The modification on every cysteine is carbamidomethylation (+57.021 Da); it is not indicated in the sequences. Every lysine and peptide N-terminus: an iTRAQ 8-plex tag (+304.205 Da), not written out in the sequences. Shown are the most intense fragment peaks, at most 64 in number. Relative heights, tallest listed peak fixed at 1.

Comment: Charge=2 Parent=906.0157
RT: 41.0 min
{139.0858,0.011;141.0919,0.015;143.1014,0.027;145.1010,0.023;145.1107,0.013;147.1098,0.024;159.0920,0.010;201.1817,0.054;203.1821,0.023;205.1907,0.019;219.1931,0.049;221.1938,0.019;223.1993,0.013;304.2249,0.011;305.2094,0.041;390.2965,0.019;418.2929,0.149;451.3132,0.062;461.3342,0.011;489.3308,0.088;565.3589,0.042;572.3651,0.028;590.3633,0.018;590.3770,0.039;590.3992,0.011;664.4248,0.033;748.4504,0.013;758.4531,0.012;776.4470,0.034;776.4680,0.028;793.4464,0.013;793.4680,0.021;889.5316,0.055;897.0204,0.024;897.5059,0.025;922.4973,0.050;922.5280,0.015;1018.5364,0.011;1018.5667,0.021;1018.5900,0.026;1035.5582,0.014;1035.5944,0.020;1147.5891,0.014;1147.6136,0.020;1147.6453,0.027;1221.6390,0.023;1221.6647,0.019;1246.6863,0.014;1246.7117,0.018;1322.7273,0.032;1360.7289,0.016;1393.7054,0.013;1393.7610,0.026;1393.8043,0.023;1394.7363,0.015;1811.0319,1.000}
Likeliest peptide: LATWIEEVNK 99%
PTMs: only the fixed ones
Elemental formula: C69[13C]14H135N19[15N]2O23
Calculated monoisotopic mass: 1810.0450 Da
Matched intensity: 78%
Protein: glutathione transferase (Ahy_B06g082149, A0A444YMV2)
Species: Arachis hypogaea
Observed mass: 1810.017 Da
Order not fixed by the main ion series: none
Assignments: 159.0920: immonium W | 305.2094: cleaved tag | 390.2965: a1 | 418.2929: b1 | 451.3132: y1 | 461.3342: a2 | 489.3308: b2 | 565.3589: y2 | 572.3651: b3-H2O | 590.3770: b3 | 664.4248: y3 | 758.4531: b4-H2O | 776.4470: y4-NH3 | 776.4680: b4 | 793.4680: y4 | 889.5316: b5 | 897.0204: prec-H2O 2+ | 897.5059: prec-NH3 2+ | 922.5280: y5 | 1018.5667: y6-NH3 | 1018.5900: b6 | 1035.5944: y6 | 1147.6453: b7 | 1221.6647: y7 | 1246.6863: b8 | 1322.7273: y8 | 1360.7289: b9 | 1393.7610: y9 | 1811.0319: prec

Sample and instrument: This sample is of Arachis hypogaea origin. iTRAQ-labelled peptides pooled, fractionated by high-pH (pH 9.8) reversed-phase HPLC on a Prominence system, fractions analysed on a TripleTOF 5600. Conditions of this sample: run type: fraction series; material: shell; extract: high-pH reversed-phase peptide fraction; itraq channels: mixed treatment conditions. Proteins were proteolysed with trypsin. Spectrometer: TripleTOF 5600.